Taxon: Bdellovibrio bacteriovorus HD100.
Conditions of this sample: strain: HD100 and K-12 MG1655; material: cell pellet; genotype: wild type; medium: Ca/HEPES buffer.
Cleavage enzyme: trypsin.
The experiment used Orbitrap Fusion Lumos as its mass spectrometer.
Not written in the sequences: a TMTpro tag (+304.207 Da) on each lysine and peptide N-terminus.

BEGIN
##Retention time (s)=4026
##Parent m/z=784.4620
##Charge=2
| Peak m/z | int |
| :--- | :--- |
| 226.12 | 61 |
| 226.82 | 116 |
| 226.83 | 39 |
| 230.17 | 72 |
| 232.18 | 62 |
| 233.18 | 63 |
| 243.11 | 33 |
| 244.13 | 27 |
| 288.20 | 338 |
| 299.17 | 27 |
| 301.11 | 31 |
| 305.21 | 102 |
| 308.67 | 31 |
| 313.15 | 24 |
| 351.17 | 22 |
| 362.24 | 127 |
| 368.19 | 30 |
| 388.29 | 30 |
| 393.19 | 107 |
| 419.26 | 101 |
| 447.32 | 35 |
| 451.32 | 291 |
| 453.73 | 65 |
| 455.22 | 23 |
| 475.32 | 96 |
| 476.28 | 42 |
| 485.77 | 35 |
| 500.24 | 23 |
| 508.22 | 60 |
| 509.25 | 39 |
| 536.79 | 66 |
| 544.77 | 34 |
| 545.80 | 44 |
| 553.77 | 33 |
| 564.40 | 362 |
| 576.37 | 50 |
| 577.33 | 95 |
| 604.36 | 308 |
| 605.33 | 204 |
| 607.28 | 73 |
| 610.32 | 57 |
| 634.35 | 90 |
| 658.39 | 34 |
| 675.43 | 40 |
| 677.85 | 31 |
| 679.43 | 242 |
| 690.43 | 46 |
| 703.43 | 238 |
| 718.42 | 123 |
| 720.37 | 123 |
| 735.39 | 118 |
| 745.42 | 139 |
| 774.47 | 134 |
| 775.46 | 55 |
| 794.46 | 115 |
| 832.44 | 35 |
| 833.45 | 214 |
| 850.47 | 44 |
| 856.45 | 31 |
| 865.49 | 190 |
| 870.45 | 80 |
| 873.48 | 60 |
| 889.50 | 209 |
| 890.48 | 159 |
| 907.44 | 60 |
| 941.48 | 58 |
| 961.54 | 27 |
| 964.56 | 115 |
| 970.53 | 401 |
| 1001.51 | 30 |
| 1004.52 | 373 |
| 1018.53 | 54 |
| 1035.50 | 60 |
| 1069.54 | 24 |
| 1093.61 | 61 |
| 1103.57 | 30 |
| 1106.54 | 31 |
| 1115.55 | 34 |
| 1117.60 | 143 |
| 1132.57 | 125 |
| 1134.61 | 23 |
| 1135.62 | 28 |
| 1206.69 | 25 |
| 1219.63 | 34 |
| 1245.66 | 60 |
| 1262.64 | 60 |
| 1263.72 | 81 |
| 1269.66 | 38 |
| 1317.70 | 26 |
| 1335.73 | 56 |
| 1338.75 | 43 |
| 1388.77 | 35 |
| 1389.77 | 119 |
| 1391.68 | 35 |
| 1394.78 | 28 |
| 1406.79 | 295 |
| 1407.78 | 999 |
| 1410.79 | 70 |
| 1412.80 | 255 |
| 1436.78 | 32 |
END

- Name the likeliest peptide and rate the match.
  * GLEVADDLK, probability 0.99

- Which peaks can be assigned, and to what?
  b7 1004.52; y2 564.40; b3 604.36; y1 451.32; y3 679.43; b4 703.43; b6 889.50; y5 865.49; b8 1117.60; b5 774.47; b1 362.24; y4 794.46; y6 964.56; intact tag 305.21; b2 475.32; y7 1093.61; precursor-H2O(2+) 775.46; a3 576.37; a4 675.43; a2 447.32; y8 1206.69